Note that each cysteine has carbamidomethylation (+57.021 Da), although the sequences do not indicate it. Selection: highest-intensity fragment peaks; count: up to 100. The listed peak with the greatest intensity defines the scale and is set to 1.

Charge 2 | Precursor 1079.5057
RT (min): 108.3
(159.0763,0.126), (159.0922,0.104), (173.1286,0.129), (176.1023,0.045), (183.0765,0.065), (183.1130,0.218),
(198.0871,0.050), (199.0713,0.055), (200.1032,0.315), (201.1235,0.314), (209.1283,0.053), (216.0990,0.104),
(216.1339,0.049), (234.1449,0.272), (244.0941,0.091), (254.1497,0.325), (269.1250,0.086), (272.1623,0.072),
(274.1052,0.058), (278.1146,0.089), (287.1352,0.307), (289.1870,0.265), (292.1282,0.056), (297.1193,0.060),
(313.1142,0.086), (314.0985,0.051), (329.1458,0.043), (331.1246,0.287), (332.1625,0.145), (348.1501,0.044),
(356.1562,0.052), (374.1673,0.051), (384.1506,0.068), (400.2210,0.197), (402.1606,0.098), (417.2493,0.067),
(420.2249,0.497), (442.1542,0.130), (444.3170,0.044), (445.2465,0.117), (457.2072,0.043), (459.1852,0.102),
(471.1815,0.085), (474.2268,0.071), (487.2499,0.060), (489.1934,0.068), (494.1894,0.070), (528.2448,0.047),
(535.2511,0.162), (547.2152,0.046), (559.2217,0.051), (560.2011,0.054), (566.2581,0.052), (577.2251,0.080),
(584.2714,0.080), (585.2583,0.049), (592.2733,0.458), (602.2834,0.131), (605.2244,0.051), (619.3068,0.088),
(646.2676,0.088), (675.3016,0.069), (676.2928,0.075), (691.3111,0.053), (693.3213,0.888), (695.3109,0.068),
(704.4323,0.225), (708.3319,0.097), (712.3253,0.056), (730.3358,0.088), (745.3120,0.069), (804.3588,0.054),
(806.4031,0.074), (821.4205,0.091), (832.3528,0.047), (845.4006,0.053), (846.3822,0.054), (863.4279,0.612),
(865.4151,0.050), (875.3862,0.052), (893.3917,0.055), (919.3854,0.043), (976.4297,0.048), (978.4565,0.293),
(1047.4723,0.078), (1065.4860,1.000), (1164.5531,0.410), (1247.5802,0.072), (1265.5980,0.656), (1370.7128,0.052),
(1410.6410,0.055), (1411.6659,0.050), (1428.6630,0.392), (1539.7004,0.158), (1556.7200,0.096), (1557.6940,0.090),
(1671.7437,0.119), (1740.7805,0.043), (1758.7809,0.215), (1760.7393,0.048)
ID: LSAQSDQYTVSDGITGDWSK, probability 0.99
Molecular formula: C92H140N24O36
Theoretical neutral mass: 2156.9862 Da
Precursor error: +4.9 ppm
Explained intensity: 75%
Neutral mass: 2156.997 Da
Peaks accounted for:
  159.0763 internal-SA
  159.0922 immonium W
  173.1286 a2
  183.1130 b2-H2O
  198.0871 internal-QS-H2O
  200.1032 internal-AQ
  201.1235 b2
  216.0990 internal-QS
  216.1339 y2-H2O
  234.1449 y2
  244.0941 internal-DQ
  254.1497 b3-H2O
  269.1250 internal-SAQ-H2O
  272.1623 b3
  274.1052 internal-TGD
  287.1352 internal-SAQ
  292.1282 internal-QY
  313.1142 internal-QSD-H2O
  331.1246 internal-QSD
  374.1673 internal-SAQS
  400.2210 b4
  402.1606 internal-AQSD
  420.2249 y3
  459.1852 internal-QSDQ
  487.2499 b5
  494.1894 internal-SDQY
  535.2511 y4
  584.2714 b6-H2O
  585.2583 b6-NH3
  592.2733 y5
  602.2834 b6
  676.2928 y6-NH3
  693.3213 y6
  712.3253 b7-H2O
  730.3358 b7
  806.4031 y7
  863.4279 y8
  875.3862 b8-H2O
  893.3917 b8
  976.4297 b9-H2O
  978.4565 y9
  1047.4723 y10-H2O
  1065.4860 y10
  1164.5531 y11
  1247.5802 y12-H2O
  1265.5980 y12
  1410.6410 y13-H2O
  1428.6630 y13
  1539.7004 y14-NH3
  1556.7200 y14
  1671.7437 y15
  1740.7805 y16-H2O
  1758.7809 y16

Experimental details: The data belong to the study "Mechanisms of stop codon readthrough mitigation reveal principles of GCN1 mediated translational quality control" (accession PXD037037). Species listed for the study: Caenorhabditis elegans and Homo sapiens. The peptides come from proteins digested with trypsin. Data were collected with HCD fragmentation on Q Exactive HF.